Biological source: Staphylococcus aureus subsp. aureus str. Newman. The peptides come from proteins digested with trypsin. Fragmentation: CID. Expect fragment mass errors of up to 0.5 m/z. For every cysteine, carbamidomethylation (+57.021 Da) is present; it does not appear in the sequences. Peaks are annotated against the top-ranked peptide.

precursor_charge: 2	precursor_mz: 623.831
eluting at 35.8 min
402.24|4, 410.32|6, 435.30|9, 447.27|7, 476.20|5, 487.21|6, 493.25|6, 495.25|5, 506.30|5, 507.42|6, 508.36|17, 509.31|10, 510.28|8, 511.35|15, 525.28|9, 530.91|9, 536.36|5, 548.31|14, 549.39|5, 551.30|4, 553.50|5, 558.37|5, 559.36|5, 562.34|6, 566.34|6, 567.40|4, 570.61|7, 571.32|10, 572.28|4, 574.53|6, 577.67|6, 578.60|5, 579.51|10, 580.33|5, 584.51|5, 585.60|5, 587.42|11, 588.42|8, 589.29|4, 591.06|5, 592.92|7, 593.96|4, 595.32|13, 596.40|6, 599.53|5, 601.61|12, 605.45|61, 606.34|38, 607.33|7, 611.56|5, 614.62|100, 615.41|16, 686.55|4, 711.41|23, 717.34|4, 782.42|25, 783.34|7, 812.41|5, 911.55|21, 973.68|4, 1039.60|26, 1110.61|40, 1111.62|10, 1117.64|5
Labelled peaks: y3 at 435.30 | b4-18 at 447.27 | a5 at 508.36 | y8-18(2+) at 511.35 | b5 at 536.36 | y4 at 548.31 | y4 13C at 549.39 | p-18(2+) at 614.62 | y5 at 711.41 | y6 at 782.42 | y6 13C at 783.34 | b7 at 812.41 | y7 at 911.55 | y8 at 1039.60 | y9 at 1110.61 | y9 13C at 1111.62
Candidate: K(+8)AQEAYLSYR(+10)
Reliability: 0.99
PTMs: a heavy SILAC label on K1 and a heavy SILAC label on R10
Calculated monoisotopic mass: 1245.6473 Da
Matched intensity: 45%
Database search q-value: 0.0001
From protein: Penicillin binding protein 2 (pbpB, A0A0H3KCS5)
Protein positions: 168-177
Species: Staphylococcus aureus
Neutral mass: 1245.647 Da